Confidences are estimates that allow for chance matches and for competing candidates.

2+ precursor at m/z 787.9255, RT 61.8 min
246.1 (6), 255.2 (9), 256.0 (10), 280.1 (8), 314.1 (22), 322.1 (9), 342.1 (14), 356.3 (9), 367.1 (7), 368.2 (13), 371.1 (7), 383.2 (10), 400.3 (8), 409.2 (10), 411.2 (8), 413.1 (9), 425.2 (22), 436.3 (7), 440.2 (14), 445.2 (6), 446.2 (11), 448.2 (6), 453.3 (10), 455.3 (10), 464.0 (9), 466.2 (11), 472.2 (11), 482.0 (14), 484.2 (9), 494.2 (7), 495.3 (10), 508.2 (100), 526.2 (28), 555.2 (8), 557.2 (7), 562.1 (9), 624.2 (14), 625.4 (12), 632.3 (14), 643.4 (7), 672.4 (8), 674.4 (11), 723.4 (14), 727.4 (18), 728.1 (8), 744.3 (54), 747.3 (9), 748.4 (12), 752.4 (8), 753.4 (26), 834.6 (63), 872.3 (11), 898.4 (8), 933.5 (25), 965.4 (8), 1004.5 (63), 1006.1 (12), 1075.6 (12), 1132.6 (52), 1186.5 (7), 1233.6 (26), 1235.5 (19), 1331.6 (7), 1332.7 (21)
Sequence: EIVTGAAVSDEEVKK (confidence 99%)
Mods: none | Elemental formula: C67H115N17O26 | Monoisotopic mass: 1573.8199 Da | Explained intensity: 35% | Order not shown by the fragments: E1-I2, E11-K15
Fragment matches: [(1004.5, "y9"), (834.6, "y7"), (1132.6, "y11"), (1233.6, "y12"), (933.5, "y8"), (425.2, "b4-H2O"), (1332.7, "y13"), (723.4, "b8-H2O or y14++"), (342.1, "b3"), (632.3, "y5"), (1075.6, "y10"), (472.2, "a5"), (747.3, "y6"), (356.3, "y3-H2O")]

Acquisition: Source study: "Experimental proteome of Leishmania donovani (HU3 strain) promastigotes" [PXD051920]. The sample under study is from Leishmania donovani. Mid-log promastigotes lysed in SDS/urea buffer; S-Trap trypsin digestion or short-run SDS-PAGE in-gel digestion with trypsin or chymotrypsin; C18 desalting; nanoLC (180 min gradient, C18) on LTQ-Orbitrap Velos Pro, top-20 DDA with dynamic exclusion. Experimental condition: strain: HU3; material: promastigote cells; time: mid-logarithmic growth phase; medium: RPMI with 10% fetal bovine serum and hemin. Digestion: trypsin. Data acquired on LTQ Orbitrap Velos. MS2 resolution: low (0.5 m/z tolerance).